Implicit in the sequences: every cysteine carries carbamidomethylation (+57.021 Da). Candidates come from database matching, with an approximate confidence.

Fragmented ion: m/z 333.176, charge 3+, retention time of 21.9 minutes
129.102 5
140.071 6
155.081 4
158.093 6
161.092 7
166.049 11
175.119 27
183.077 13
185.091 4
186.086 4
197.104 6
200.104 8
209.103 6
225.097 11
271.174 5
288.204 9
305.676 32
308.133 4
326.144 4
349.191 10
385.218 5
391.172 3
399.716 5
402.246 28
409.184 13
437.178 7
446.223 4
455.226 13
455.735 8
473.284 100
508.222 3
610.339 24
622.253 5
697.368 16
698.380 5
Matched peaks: 473.28 y4 | 305.68 y5^2+ | 402.25 y3 | 175.12 y1 | 610.34 y5 | 697.37 y6 | 455.23 y8-NH3^2+ | 183.08 b2-NH3 | 225.10 int SH | 349.19 y6^2+ | 288.20 y2 | 200.10 b2 | 197.10 int SH-CO | 209.10 int HA | 158.09 y1-NH3 | 399.72 y7^2+ | 271.17 y2-NH3 | 385.22 y3-NH3 | 308.13 int TSH-H2O | 186.09 int AN | 326.14 int TSH | 508.22 b5-NH3
Best candidate: AQTSHANLR
Certainty: high, 99%
Formula: C40H68N16O14; Calculated mass: 996.5101 Da; Intensity explained: 81%; Protein match: Ribosome-binding protein 1 (Rrbp1, F1M853); Order not fixed by the main ion series: A1-Q2

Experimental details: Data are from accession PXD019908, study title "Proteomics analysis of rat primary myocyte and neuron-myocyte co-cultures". Sample from Rattus norvegicus. Conditions of this sample: material: neonatal cardiomyocyte and sympathetic neuron co-culture cells; treatment: co-culture with sympathetic stellate neurons. Cleavage enzyme: trypsin. The mass spectrometer was Q Exactive.